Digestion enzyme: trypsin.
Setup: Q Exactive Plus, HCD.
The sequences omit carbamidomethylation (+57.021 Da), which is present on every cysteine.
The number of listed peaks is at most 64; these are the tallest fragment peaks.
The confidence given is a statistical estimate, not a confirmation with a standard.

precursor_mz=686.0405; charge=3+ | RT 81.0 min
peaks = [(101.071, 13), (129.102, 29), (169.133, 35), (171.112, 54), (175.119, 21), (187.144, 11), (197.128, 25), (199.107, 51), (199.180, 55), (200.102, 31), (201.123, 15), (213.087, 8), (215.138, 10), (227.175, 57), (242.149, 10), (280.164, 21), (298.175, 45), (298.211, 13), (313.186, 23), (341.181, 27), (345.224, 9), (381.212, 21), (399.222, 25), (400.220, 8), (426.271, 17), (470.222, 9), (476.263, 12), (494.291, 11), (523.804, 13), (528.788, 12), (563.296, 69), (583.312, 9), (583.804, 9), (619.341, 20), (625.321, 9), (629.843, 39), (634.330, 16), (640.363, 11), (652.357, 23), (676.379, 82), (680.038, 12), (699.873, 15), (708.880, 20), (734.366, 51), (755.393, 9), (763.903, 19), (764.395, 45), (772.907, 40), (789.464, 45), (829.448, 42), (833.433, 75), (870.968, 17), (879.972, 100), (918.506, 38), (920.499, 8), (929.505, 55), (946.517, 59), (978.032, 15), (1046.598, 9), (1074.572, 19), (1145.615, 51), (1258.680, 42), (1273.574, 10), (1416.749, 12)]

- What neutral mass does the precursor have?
  It is 2055.100 Da, since (m/z − 1.00728) × 3 gives that value.

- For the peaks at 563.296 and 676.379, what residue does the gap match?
  Observed difference: 113.083. Matching residue: leucine or isoleucine (L/I). Residue mass: 113.084.

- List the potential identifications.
  TPVTIQGTPDKEIISMVAR 99%

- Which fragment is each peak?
  y16^2 879.972, y6 676.379, y5 563.296, y17^2 929.505, a2 171.112, b2 199.107, y7 789.464, y14-NH3^2 764.395, b3 298.175, y15^2 829.448, y11 1258.680, y14^2 772.907, y11^2 629.843, y8 918.506, int. PV-CO 169.133, int. PDK 341.181, int. PV 197.128, b4 399.222, y18^3 652.357, b3-H2O 280.164, y1 175.119, b4-H2O 381.212, y13^2 708.880, y14-H2O^2 763.903, y16-H2O^2 870.968, b12^2 634.330, y13-H2O^2 699.873, int. VT 201.123, y18^2 978.032, imm. Q 101.071, y9^2 523.804, y4 476.263, y13 1416.749, parent-H2O^3 680.038, b5-H2O 494.291, b6 640.363, int. TI-CO 187.144, int. IQ 242.149, int. TI 215.138, int. PDKEI 583.312, y3 345.224, y9 1046.598, int. PDKE 470.222, b12-H2O^2 625.321, int. PD 213.087, y17-H2O^2 920.499, int. TIQG 400.220
Probable co-eluting peptide: LLAQLVDTEITR, 2+, precursor 686.40. Ions: b2 227.175, b3 298.211, b4 426.271, y5 619.341, y6 734.366, y7 833.433, y8 946.517, y9 1074.572, y10 1145.615